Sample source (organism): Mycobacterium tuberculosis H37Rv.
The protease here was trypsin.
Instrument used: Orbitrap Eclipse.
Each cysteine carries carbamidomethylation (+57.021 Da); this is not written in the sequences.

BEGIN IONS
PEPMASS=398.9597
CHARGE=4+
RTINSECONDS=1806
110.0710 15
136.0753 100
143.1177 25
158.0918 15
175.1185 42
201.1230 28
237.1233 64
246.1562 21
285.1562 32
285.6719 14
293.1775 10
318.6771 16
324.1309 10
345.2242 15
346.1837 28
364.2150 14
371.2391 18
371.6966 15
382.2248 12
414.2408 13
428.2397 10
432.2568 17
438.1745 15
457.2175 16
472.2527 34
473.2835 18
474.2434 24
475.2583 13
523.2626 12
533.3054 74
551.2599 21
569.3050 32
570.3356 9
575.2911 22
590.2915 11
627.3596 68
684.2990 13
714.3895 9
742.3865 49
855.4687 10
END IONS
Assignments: 175.12 y1 +R | 346.18 y3 +NG | 474.24 y4 +Q | 575.29 y5 +T | 742.39 b7 | 371.70 b7 2+ | 855.47 b8 +I | 428.24 b8 2+ | 158.09 y1-NH3 | 457.22 y4-NH3 | 714.39 a7 | 136.08 immonium Y
First choice: KRGEAAEIYTQNGR
Confidence: 90%
Runners-up: nothing close
Chemical formula: C66H109N23O23
Mass error: +1.9 ppm
Intensity explained: 35%
Backbone bonds with an ion: 6 of 13
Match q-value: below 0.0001
Protein's organism: Mycobacterium tuberculosis
Measured neutral mass: 1591.810 Da
Order taken from the database: K1-E7, N12-G13
Another precursor seems to contribute: AVGPQVAR, 2+, precursor 399.24. Ions: 246.16 y2 | 345.22 y3 | 473.28 y4 | 570.34 y5 | 627.36 y6